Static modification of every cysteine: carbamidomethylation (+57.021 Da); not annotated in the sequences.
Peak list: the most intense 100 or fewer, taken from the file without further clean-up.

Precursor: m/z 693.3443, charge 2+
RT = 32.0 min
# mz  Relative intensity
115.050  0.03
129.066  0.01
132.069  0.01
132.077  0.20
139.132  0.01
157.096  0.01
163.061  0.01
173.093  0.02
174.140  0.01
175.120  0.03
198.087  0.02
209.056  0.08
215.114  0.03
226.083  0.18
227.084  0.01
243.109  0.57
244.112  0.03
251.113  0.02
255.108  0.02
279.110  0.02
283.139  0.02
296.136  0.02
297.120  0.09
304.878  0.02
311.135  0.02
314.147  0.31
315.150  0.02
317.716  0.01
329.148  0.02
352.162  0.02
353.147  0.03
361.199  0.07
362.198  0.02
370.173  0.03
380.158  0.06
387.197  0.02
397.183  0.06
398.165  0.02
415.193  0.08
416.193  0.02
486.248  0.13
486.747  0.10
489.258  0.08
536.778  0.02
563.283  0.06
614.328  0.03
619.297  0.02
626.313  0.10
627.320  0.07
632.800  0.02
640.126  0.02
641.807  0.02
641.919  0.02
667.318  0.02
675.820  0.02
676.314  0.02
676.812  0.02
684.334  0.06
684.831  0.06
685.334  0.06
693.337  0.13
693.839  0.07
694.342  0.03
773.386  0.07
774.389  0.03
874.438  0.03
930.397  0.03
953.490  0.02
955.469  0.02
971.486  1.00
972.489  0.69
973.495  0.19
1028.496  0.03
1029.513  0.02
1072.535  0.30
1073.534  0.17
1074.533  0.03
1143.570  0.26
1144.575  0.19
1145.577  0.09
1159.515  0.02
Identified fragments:
- 175.120: y1 +R
- 361.199: y2 +W
- 489.258: y3 +Q
- 626.313: y4 +H
- 773.386: y5 +F
- 387.197: y5^2
- 874.438: y6 +T
- 971.486: y7 +P
- 486.248: y7^2
- 1072.535: y8 +T
- 536.778: y8^2
- 1143.570: y9 +A
- 243.109: b2 +NQ
- 314.147: b3 +A
- 415.193: b4 +T
- 563.283: y9-H2O^2
- 226.083: b2-NH3
- 296.136: b3-H2O
- 297.120: b3-NH3
- 397.183: b4-H2O
- 398.165: b4-NH3
- 215.114: a2
- 684.334: precursor-H2O^2
- 684.831: precursor-NH3^2
- 693.337: precursor^2
- 173.093: int. AT
- 227.084: b2-NH3 13C
- 244.112: b2 13C
- 315.150: b3 13C
- 416.193: b4 13C
- 486.747: y7^2 13C
- 627.320: y4 13C
- 685.334: precursor-NH3^2 13C
- 693.839: precursor^2 13C
- 694.342: precursor^2 13C2
- 774.389: y5 13C
- 972.489: y7 13C
- 973.495: y7 13C2
- 1073.534: y8 13C
- 1074.533: y8 13C2
- 1144.575: y9 13C
- 1145.577: y9 13C2
Possible sequences:
- NQATPTFHQWR (near certain, 99%)
Mods: none
Molecular formula: C62H88N20O17
Monoisotopic mass: 1384.6636 Da
Precursor mass error: +7.5 ppm
Intensity explained: 84%
Protein match: Ena/VASP-like protein (EVL, Q9UI08)
Organism: Homo sapiens
Observed mass: 1384.674 Da

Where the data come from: This one is from Homo sapiens. Precursor fragmentation: HCD.